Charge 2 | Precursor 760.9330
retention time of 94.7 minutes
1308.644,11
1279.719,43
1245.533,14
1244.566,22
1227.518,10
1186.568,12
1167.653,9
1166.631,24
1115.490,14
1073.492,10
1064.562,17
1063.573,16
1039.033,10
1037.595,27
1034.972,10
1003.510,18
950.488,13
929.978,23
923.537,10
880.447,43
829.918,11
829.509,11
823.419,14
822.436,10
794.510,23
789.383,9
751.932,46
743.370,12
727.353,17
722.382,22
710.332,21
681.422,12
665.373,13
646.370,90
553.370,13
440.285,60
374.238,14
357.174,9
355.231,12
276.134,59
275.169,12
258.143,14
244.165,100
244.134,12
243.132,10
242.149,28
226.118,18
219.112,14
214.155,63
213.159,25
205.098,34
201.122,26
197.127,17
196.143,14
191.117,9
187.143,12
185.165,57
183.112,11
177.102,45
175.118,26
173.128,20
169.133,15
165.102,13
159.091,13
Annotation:
y2 +PK	244.165
y4 +PV	440.285
y5 +I	553.370
y6 +Q	681.422
y7 +L	794.510
y9 +NE	1037.595
y10 +E	1166.631
y11 +L	1279.719
b2 +QI	242.149
b3 +L	355.231
b6 +ENE	727.353
b6-17	710.332
b7-18	822.436
b7-17	823.419
b8-18	950.488
b9-18	1063.573
b9-17	1064.562
a2	214.155
parent-18^2	751.932
internal-LEN	357.174
Suggested sequence: QILENELQIPVPK
Confidence: almost certain
Calculated mass: 1519.8610 Da; Mass error: -6.3 ppm; Share of listed intensity explained: 39%; Cleavages seen: 8 of 12; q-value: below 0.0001; Measured neutral mass: 1519.851 Da; Order taken from the database: Q1-I2, N5-E6, P10-V11, P12-K13

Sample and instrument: The sample under study is from Cricetulus griseus. Sample details: strain: CHO-K1 (monoclonal antibody producing); material: cells; medium: SFM-II; treatment: 37 °C (no shift). The sample was digested using trypsin. Instrument used: Orbitrap Eclipse. Fragmentation used: HCD.